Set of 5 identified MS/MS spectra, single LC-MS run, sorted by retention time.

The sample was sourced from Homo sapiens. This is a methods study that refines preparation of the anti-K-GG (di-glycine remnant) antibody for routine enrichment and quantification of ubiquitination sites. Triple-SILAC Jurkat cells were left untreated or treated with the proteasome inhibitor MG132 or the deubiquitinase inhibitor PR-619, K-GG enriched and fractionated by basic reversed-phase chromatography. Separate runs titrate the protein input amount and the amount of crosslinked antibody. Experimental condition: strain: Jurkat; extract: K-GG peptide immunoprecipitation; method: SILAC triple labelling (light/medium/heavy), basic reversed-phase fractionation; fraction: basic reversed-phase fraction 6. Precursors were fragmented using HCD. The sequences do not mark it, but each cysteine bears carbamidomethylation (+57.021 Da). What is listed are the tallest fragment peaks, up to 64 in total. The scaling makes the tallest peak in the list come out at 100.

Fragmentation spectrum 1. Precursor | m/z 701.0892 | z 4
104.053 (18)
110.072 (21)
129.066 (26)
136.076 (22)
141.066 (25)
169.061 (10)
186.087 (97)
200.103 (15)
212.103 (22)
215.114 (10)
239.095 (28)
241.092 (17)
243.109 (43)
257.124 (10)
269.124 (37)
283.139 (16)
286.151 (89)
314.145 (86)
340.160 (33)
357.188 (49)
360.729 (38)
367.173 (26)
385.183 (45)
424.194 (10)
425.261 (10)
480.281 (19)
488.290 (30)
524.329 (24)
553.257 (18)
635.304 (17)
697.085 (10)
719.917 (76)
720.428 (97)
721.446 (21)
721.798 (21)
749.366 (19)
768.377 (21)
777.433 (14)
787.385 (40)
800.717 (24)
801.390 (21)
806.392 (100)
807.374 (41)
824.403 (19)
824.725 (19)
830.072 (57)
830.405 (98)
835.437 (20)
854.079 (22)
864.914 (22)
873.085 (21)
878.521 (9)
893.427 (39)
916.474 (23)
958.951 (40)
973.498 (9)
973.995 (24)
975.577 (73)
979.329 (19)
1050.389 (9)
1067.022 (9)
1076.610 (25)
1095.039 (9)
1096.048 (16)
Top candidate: GGAGAAGGGGGGENYDDPHKTPASPVVHIR, 99%
Calculated monoisotopic mass: 2800.3277 Da
Cleavages seen: 18 of 29
Protein's organism: Homo sapiens
Interpreted peaks: 425.261 = y(3); 524.329 = y(4); 360.729 = y(6)²⁺; 878.521 = y(8); 975.577 = y(9); 488.290 = y(9)²⁺; 1076.610 = y(10); 719.917 = y(13)²⁺; 480.281 = y(13)³⁺; 777.433 = y(14)²⁺; 916.474 = y(16)²⁺; 973.498 = y(17)²⁺; 1095.039 = y(20)²⁺; 749.366 = y(21)³⁺; 768.377 = y(22)³⁺; 787.385 = y(23)³⁺; 806.392 = y(24)³⁺; 830.072 = y(25)³⁺; 186.087 = b(3); 243.109 = b(4); 314.145 = b(5); 385.183 = b(6); 367.173 = b(6)-H2O; 424.194 = b(7)-H2O; 215.114 = a(4); 286.151 = a(5); 357.188 = a(6); 129.066 = GA internal; 200.103 = AGA internal; 257.124 = GAGA internal; 110.072 = imm(H); 136.076 = imm(Y); 830.405 = y(25)³⁺ isotope

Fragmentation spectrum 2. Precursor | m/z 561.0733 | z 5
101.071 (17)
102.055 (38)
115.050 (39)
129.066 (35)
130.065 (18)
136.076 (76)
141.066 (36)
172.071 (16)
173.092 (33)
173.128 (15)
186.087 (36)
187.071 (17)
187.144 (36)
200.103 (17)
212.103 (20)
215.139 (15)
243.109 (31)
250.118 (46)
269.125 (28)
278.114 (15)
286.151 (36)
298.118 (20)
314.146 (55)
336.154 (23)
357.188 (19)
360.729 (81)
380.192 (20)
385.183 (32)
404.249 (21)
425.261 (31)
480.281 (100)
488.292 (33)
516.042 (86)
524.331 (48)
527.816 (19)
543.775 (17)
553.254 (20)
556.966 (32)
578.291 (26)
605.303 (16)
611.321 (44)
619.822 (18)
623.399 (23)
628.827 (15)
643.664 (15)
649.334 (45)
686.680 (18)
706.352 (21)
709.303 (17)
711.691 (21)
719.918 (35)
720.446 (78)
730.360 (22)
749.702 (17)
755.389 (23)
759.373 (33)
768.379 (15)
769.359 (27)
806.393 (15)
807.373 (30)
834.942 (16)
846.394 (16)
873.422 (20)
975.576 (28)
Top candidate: GGAGAAGGGGGGENYDDPHKTPASPVVHIR, 99%
Calculated monoisotopic mass: 2800.3277 Da
Cleavages seen: 17 of 29
Protein's organism: Homo sapiens
Interpreted peaks: 425.261 = y(3); 524.331 = y(4); 623.399 = y(5); 720.446 = y(6); 360.729 = y(6)²⁺; 404.249 = y(7)²⁺; 975.576 = y(9); 488.292 = y(9)²⁺; 719.918 = y(13)²⁺; 480.281 = y(13)³⁺; 834.942 = y(15)²⁺; 556.966 = y(15)³⁺; 611.321 = y(16)³⁺; 649.334 = y(17)³⁺; 730.360 = y(20)³⁺; 768.379 = y(22)³⁺; 806.393 = y(24)³⁺; 115.050 = b(2); 186.087 = b(3); 243.109 = b(4); 314.146 = b(5); 385.183 = b(6); 709.303 = b(12)-H2O; 286.151 = a(5); 357.188 = a(6); 101.071 = GA-CO internal; 129.066 = GA internal; 172.071 = GGG internal; 187.071 = GE internal; 200.103 = AGA internal; 250.118 = NY-CO internal; 278.114 = NY internal; 102.055 = imm(E); 136.076 = imm(Y)

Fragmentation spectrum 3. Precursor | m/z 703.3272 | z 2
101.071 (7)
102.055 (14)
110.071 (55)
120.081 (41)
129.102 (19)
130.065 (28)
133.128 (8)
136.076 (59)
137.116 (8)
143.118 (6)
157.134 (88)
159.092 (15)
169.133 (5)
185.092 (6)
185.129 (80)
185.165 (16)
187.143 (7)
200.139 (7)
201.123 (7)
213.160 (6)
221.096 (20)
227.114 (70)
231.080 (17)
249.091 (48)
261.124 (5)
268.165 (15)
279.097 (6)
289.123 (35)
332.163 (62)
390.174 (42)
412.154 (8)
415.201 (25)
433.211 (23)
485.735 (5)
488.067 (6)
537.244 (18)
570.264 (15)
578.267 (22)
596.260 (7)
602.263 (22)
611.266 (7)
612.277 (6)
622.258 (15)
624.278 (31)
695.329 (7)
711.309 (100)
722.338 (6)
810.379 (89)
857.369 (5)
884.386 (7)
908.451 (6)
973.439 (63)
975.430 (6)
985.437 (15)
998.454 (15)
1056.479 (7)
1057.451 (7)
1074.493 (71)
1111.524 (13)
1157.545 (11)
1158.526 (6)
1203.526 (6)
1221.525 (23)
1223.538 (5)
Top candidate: AIM[Oxidation]TYVSSFYHA, 99%
Calculated monoisotopic mass: 1404.6384 Da
Cleavages seen: 9 of 11
Interpreted peaks: 227.114 = y(2); 390.174 = y(3); 537.244 = y(4); 624.278 = y(5); 711.309 = y(6); 810.379 = y(7); 973.439 = y(8); 1074.493 = y(9); 1221.525 = y(10); 611.266 = y(10)²⁺; 185.129 = b(2); 332.163 = b(3); 433.211 = b(4); 1056.479 = y(9)-H2O; 602.263 = y(10)-H2O²⁺; 268.165 = b(3)-CH4SO; 415.201 = b(4)-H2O; 578.267 = b(5)-H2O; 157.134 = a(2); 221.096 = M[Oxidation]T-CO internal; 231.080 = M[Oxidation]T-H2O internal; 249.091 = M[Oxidation]T internal; 412.154 = M[Oxidation]TY internal; 110.071 = imm(H); 120.081 = imm(F); 136.076 = imm(Y)

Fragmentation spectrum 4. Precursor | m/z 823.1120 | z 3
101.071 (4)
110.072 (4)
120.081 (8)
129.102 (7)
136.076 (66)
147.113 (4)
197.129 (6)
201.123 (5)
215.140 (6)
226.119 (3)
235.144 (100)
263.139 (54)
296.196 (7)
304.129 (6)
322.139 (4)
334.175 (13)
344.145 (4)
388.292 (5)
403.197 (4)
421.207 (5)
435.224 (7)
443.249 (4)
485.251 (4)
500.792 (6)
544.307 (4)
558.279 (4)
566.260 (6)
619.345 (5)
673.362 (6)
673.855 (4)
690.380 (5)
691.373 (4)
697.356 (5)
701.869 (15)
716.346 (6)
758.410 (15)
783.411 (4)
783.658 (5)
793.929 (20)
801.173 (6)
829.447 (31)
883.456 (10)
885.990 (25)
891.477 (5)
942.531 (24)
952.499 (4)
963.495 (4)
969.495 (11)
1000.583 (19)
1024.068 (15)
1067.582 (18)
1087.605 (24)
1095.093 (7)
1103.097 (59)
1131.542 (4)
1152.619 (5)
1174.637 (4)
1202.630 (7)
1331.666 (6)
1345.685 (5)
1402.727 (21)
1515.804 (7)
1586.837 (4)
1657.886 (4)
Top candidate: YVASYLLAALGGN[Deamidated]SSPSAKDIKKI, 90%
Calculated monoisotopic mass: 2466.3370 Da
Cleavages seen: 12 of 23
Protein's organism: Homo sapiens
Interpreted peaks: 388.292 = y(3); 673.362 = y(13)²⁺; 1402.727 = y(14); 701.869 = y(14)²⁺; 1515.804 = y(15); 758.410 = y(15)²⁺; 1586.837 = y(16); 793.929 = y(16)²⁺; 1657.886 = y(17); 829.447 = y(17)²⁺; 885.990 = y(18)²⁺; 942.531 = y(19)²⁺; 1024.068 = y(20)²⁺; 1067.582 = y(21)²⁺; 1103.097 = y(22)²⁺; 1152.619 = y(23)²⁺; 263.139 = b(2); 334.175 = b(3); 421.207 = b(4); 697.356 = b(6); 952.499 = b(9); 403.197 = b(4)-H2O; 566.260 = b(5)-H2O; 235.144 = a(2); 136.076 = imm(Y)

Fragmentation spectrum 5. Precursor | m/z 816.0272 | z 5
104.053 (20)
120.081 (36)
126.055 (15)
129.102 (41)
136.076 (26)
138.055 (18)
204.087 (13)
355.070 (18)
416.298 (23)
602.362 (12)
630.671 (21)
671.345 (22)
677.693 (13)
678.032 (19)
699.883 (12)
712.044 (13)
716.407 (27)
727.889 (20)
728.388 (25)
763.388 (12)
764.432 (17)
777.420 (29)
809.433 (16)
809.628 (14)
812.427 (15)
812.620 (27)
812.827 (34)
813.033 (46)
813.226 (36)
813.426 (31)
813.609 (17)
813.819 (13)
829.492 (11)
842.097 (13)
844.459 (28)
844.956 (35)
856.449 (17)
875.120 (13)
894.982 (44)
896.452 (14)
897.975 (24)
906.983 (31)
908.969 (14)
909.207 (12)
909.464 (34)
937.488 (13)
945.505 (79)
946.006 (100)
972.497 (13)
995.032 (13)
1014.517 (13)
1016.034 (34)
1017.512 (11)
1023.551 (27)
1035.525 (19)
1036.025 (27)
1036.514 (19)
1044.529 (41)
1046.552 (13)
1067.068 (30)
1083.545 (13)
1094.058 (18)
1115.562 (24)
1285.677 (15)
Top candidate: KLTTPTYGDLNHLVSATMSGVTTCLRFPGQLNADLRK, 90%
Calculated monoisotopic mass: 4075.0983 Da
Cleavages seen: 16 of 36
Interpreted peaks: 416.298 = y(3); 602.362 = y(5); 716.407 = y(6); 829.492 = y(7); 764.432 = y(13)²⁺; 844.459 = y(14)²⁺; 894.982 = y(15)²⁺; 945.505 = y(16)²⁺; 630.671 = y(16)³⁺; 995.032 = y(17)²⁺; 1023.551 = y(18)²⁺; 1067.068 = y(19)²⁺; 671.345 = b(12)²⁺; 727.889 = b(13)²⁺; 777.420 = b(14)²⁺; 856.449 = b(16)²⁺; 906.983 = b(17)²⁺; 972.497 = b(18)²⁺; 1044.529 = b(20)²⁺; 1094.058 = b(21)²⁺; 763.388 = b(22)³⁺; 129.102 = y(1)-H2O; 897.975 = b(17)-H2O²⁺; 1035.525 = b(20)-H2O²⁺; 1036.025 = b(20)-NH3²⁺; 812.427 = parent-H2O⁵⁺; 812.620 = parent-NH3⁵⁺; 104.053 = imm(M); 120.081 = imm(F); 136.076 = imm(Y); 728.388 = b(13)²⁺ isotope; 812.827 = parent-NH3⁵⁺ isotope; 813.033 = parent-NH3⁵⁺ 2nd isotope; 844.956 = y(14)²⁺ isotope; 946.006 = y(16)²⁺ isotope